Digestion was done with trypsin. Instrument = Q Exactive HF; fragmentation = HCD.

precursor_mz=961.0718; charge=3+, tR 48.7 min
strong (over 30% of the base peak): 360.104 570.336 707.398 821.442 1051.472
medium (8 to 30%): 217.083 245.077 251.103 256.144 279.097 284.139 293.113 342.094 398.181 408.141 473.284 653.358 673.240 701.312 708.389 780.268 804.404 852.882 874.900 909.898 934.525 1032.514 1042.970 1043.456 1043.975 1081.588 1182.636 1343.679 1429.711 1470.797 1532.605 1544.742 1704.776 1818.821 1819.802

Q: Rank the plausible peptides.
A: DEDYEGAPWNC[Carbamidomethyl]DSC[Carbamidomethyl]TFLNHPALNR, 99%

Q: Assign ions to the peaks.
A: 473.284 is y4, 570.336 is y5, 707.398 is y6, 821.442 is y7, 934.525 is y8, 1081.588 is y9, 1182.636 is y10, 1429.711 is y12, 1544.742 is y13, 1704.776 is y14, 852.882 is y14^2+, 1818.821 is y15, 909.898 is y15^2+, 1051.472 is y17^2+, 245.077 is b2, 360.104 is b3, 780.268 is b7, 804.404 is y7-NH3, 1042.970 is y17-NH3^2+, 342.094 is b3-H2O, 217.083 is a2, 251.103 is int(DY-CO), 256.144 is int(PW-CO), 279.097 is int(DY), 284.139 is int(PW), 293.113 is int(YE), 398.181 is int(PWN), 408.141 is int(EDY), 673.240 is int(PWNC[Carbamidomethyl]D)

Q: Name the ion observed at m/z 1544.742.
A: The ion observed at m/z 1544.742 is y13. It represents the last 13 residues (DSCTFLNHPALNR), charge 1+.